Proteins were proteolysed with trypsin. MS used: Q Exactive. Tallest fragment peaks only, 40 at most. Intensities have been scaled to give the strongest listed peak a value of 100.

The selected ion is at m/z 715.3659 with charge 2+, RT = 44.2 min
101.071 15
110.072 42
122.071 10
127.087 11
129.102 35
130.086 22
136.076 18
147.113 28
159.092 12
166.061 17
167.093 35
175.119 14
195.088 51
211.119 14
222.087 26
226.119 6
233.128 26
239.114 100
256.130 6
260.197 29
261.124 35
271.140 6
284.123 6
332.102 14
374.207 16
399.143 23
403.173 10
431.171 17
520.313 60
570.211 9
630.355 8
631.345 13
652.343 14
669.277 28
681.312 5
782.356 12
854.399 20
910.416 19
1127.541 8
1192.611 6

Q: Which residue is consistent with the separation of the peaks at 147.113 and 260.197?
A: Difference 113.084, in line with leucine or isoleucine (L/I) (residue mass 113.084).

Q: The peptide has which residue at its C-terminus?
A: K, lysine.

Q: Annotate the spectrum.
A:
y1 +K 147.113
y2 +L 260.197
y4 +PY 520.313
b2 +TH 239.114
b3 +C[Carbamidomethyl] 399.143
b5 +GN 570.211
b6 +V 669.277
b7 +L 782.356
b8 +Q 910.416
y1-H2O 129.102
y1-NH3 130.086
y5-NH3 631.345
a2 211.119
int QP 226.119
int PY-CO 233.128
int PY 261.124
int GNV 271.140
int C[Carbamidomethyl]GN 332.102
int PYL 374.207
int C[Carbamidomethyl]GNV 431.171
imm(Q) 101.071
imm(H) 110.072
imm(Y) 136.076

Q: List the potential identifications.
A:
1. THC[Carbamidomethyl]GNVLQPYLK (firm)

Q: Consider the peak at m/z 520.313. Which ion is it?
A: m/z 520.313 is identified as y4, representing the last 4 residues (PYLK), charge 1+.

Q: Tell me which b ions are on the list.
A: b2, b3, b5, b6, b7 and b8.

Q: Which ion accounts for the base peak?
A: m/z 239.114 = b2; the first 2 residues (TH), charge 1+.

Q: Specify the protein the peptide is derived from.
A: Phytanoyl-CoA hydroxylase-interacting protein (Phyhip, Q8K0S0), residues 154 to 165.